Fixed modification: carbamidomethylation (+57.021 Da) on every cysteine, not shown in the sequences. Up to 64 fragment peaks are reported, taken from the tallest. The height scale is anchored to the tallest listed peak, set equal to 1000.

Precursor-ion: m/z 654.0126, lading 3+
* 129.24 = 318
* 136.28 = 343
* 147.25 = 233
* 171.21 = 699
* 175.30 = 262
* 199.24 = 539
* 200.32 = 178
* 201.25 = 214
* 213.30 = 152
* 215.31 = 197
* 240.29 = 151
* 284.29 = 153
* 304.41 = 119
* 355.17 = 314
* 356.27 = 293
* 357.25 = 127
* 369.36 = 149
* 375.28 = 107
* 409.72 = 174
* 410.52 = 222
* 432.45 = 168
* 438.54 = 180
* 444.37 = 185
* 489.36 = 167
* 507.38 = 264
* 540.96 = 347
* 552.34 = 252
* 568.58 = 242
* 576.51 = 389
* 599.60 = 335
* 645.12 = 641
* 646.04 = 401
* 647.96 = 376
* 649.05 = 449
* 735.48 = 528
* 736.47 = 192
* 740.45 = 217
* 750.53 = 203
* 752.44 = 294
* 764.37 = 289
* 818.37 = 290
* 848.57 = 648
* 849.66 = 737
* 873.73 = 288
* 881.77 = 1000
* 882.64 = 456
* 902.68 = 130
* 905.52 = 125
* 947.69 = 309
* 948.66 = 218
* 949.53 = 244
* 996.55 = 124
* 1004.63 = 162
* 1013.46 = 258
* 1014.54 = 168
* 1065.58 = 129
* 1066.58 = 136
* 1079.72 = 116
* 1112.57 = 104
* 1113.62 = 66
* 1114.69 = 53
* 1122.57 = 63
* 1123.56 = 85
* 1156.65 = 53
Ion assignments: {"147.25": "y1 +K", "552.34": "y4 +EEM[+15.9949]", "752.44": "y6 +SL", "1013.46": "y8 +NM[+15.9949]", "507.38": "y8^2", "1112.57": "y9 +V", "881.77": "y15^2", "199.24": "b2 +VV", "735.48": "b7", "848.57": "b8 +L", "947.69": "b9 +V", "129.24": "y1-18", "171.21": "a2", "736.47": "b7 13C", "948.66": "b9 13C", "1014.54": "y8 13C", "1113.62": "y9 13C"}
Hits:
1. VVPRPSVLVNM[+15.9949]SLEEM[+15.9949]K - high
Monoisotopic mass: 1959.0169 Da; Precursor error: -0.5 ppm; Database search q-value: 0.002; Precursor neutral mass: 1959.016 Da; Order taken from the database: P3-V7, N10-M11, S12-L13, E14-M16

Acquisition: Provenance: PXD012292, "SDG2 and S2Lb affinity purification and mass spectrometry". Sample species: Arabidopsis thaliana. Recorded for this sample: material: seedlings; time: 10 days old. The digestion used trypsin. The data come from Orbitrap Fusion. Fragments were measured at unit resolution, so match them within 0.5 m/z.